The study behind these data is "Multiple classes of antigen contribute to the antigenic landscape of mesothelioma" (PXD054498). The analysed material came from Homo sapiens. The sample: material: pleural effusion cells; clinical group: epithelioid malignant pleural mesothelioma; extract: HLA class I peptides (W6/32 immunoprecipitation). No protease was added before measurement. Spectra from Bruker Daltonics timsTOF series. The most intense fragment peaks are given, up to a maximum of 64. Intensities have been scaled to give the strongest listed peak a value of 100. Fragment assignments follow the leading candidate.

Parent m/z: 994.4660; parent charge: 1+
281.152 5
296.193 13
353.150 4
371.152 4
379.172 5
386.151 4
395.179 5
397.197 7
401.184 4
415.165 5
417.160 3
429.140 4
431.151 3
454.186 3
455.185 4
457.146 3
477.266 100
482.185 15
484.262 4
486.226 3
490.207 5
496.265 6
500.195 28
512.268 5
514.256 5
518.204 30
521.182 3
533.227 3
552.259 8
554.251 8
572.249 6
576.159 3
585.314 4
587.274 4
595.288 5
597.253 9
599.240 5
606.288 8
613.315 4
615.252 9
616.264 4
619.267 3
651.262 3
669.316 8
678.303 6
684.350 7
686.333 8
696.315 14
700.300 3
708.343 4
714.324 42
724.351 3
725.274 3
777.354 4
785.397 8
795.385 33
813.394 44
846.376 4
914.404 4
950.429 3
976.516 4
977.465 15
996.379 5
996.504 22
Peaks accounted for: 477.266: y4, 518.204: b5, 615.252: b6, 714.324: b7, 813.394: b8, 371.152: b4-H2O, 500.195: b5-H2O, 597.253: b6-H2O, 696.315: b7-H2O, 795.385: b8-H2O, 490.207: a5, 686.333: a7, 785.397: a8, 296.193: int. PVV, 616.264: b6 isotope
Suggested sequence: AETSEPVVY
Confidence in the match: 0.99
Competing matches: none in contention
Modifications: none
Elemental formula: C44H67N9O17
Monoisotopic mass: 993.4655 Da
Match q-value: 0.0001
Residues the ladder does not order: A1-E5